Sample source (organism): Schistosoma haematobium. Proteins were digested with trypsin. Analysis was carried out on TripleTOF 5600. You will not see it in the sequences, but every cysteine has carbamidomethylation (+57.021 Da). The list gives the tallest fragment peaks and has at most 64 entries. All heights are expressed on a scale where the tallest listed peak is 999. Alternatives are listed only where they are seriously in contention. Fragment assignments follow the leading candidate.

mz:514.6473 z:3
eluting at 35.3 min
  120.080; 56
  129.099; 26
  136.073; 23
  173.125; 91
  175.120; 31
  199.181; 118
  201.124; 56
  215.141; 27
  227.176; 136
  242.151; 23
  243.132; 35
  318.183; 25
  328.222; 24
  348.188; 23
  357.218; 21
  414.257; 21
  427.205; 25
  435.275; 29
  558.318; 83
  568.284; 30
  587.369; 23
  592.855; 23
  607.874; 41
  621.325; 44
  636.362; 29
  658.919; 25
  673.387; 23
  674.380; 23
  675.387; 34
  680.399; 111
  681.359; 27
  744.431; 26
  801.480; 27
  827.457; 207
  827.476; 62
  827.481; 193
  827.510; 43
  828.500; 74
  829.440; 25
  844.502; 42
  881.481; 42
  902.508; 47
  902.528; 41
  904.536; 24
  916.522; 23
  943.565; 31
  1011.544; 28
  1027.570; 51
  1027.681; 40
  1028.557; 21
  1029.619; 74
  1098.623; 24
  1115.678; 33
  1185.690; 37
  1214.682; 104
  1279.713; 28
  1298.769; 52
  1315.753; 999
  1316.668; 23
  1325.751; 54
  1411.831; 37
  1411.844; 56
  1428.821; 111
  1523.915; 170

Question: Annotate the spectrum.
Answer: y1 = 175.120, y3 = 435.275, y5 = 621.325, y8 = 902.508, y10^2 = 558.318, y11 = 1214.682, y12 = 1315.753, y13 = 1428.821, b2 = 227.176, b3 = 328.222, y10-NH3 = 1098.623, y13-NH3 = 1411.831, a2 = 199.181, int. TV = 201.124, int. LT = 215.141, int. AIG = 242.151, immonium F = 120.080

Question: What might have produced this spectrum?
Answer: LLTVGRPAIGEFLR
Confidence: 99%
Close rivals: nothing close